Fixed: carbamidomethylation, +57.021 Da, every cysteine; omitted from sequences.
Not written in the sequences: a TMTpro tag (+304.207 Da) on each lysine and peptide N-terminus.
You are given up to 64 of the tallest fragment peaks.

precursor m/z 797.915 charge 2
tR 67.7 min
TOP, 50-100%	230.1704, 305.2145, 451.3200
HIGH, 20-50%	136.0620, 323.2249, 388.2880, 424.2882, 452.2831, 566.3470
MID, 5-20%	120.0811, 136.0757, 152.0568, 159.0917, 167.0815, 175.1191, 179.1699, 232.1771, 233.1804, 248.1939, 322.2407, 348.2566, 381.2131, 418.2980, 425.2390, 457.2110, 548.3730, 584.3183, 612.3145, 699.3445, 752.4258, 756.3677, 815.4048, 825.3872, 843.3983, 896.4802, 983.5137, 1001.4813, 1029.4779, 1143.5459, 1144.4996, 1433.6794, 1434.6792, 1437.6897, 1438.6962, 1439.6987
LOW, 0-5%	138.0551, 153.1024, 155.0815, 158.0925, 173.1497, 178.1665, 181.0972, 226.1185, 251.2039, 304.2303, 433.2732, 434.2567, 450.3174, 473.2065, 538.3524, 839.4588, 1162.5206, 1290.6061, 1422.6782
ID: FCSGSWDK
ID confidence: 99%
Runners-up: -
PTMs: only the fixed ones
Elemental formula: C59[13C]14H109N13[15N]4O20S
Intensity explained: 50%
Bonds covered: 7 of 7
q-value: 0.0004
Source protein: Ribosome biogenesis protein WDR12 (Wdr12, Q9JJA4)
Residues: 204-211
Taxon: Mus musculus
Stretches of unproven order: none
Peaks accounted for: imm F (120.0811), imm W (159.0917), intact tag (305.2145), a1 (424.2882), y1 (451.3200), b1 (452.2831), y2 (566.3470), a2 (584.3183), b2 (612.3145), b3 (699.3445), y3 (752.4258), b4 (756.3677), a5 (815.4048), b5-H2O (825.3872), y4 (839.4588), b5 (843.3983), y5 (896.4802), y6 (983.5137), a6 (1001.4813), b6 (1029.4779), y7 (1143.5459), b7 (1144.4996)

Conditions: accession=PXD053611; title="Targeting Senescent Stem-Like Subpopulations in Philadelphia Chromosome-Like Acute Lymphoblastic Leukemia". The sample analysed here came from Mus musculus. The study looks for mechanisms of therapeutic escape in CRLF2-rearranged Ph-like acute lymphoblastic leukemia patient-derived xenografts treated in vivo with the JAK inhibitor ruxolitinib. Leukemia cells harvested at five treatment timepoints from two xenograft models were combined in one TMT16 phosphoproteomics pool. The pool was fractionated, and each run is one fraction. Cells were lysed, digested, desalted and labelled with TMT16, then pooled. The pool was separated by high-pH HPLC into 40 fractions concatenated to 20. Phosphopeptides were enriched with TiO2 and analysed on a Q Exactive HF. Sample conditions: run type: fraction series; material: leukemia cells from xenograft; health: CRLF2-rearranged Ph-like B-cell acute lymphoblastic leukemia; treatment: ruxolitinib in vivo; extract: TiO2 phosphopeptide enrichment; mixed channels: ruxolitinib 0, 3, 7, 28, 56 days in two xenograft models; fraction: 19. Protein digestion was performed with trypsin. Acquisition: HCD on Q Exactive HF.